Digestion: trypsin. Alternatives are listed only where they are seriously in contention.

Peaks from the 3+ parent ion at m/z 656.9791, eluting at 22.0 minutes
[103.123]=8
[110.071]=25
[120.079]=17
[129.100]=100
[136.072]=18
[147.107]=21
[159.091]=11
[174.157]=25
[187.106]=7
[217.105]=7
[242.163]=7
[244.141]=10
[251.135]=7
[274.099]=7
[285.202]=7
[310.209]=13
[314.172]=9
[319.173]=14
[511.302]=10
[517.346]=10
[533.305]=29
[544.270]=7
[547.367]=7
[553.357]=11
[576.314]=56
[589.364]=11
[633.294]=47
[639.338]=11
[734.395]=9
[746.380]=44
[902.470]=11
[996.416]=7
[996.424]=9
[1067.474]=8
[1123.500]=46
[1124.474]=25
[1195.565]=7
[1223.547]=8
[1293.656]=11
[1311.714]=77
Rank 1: SETHGGSPWGAGVIAGADGSR
Est. probability: 90%
Molecular formula: C82H125N27O30; Precursor error: +3.5 ppm; Share of listed intensity explained: 26%; Backbone bonds with an ion: 6 of 20; Termini: one end was not made by the enzyme; Residues the ladder does not order: S1-G10, A15-D18, G19-R21
Peak labels: 110.071 Imm-H | 159.091 Imm-W | 244.141 y2-18 | 319.173 y3 | 633.294 y7 | 746.380 y8 | 902.470 y10 | 996.416 b10 | 1124.474 b12 | 1223.547 b13